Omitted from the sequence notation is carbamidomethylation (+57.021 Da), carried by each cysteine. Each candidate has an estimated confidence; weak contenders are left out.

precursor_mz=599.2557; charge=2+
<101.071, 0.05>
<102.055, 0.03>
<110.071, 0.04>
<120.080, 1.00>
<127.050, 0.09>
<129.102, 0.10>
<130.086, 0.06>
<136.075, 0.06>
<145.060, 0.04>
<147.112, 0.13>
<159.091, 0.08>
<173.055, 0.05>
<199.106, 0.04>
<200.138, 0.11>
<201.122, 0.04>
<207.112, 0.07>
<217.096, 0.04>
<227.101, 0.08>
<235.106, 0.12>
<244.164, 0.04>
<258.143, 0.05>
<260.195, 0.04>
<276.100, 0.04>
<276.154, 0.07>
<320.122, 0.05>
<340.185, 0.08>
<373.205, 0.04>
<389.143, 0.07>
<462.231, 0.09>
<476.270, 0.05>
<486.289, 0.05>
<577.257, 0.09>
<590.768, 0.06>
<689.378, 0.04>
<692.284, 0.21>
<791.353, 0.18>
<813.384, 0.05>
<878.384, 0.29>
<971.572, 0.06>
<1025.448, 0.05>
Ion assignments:
102.055 → Imm-E
120.080 → Imm-F
129.102 → y1-H2O
130.086 → y1-NH3
145.060 → a2
147.112 → y1
159.091 → Imm-W
173.055 → b2
207.112 → internal-FS-CO
217.096 → internal-FS-H2O
235.106 → internal-FS
258.143 → y2-H2O
276.154 → y2
320.122 → b3
389.143 → b4-H2O
462.231 → y3
577.257 → y4
692.284 → y5
791.353 → y6
878.384 → y7
1025.448 → y8
Top candidate: GDFSVDDWEK 99%
Modifications: none
Elemental formula: C53H72N12O20
Theoretical neutral mass: 1196.4986 Da
Backbone bonds with an ion: 8 of 9
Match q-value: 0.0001
Specificity: one end was not made by the enzyme

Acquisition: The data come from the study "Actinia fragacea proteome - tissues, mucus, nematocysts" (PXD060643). The sample was taken from Actinia fragacea. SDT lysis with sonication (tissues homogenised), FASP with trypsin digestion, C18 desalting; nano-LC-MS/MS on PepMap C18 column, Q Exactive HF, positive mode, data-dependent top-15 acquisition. Conditions of this sample: extract: SDT buffer protein extract, trypsin digest. Proteins were cut into peptides with trypsin. Acquisition details: instrument Q Exactive HF, fragmentation HCD.